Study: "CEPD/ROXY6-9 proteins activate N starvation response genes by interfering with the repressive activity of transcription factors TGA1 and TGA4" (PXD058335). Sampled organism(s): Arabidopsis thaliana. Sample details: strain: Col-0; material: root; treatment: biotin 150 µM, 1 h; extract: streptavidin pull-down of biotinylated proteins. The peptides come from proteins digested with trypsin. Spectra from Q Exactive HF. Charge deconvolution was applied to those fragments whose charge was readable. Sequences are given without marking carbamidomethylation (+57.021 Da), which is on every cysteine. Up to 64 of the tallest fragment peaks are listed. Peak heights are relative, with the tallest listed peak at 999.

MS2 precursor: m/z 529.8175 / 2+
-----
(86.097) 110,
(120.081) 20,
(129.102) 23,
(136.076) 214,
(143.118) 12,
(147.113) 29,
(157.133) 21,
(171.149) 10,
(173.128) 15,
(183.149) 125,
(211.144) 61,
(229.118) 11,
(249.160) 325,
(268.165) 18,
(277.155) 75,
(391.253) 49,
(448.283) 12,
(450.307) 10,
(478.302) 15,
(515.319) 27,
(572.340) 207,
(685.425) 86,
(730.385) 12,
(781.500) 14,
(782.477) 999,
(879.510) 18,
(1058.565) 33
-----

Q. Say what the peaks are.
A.
ion	m/z
y1	147.113
y5	515.319
y6	572.340
y7	685.425
y8	782.477
y9++	448.283
b2	277.155
y1-H2O	129.102
a2	249.160
internal-LP-CO	183.149
internal-LP	211.144
internal-PLG	268.165
internal-PLGPI	478.302
imm(L/I)	86.097
imm(Y)	136.076

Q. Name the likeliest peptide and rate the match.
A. YLPLGPISAK (prob. 99%)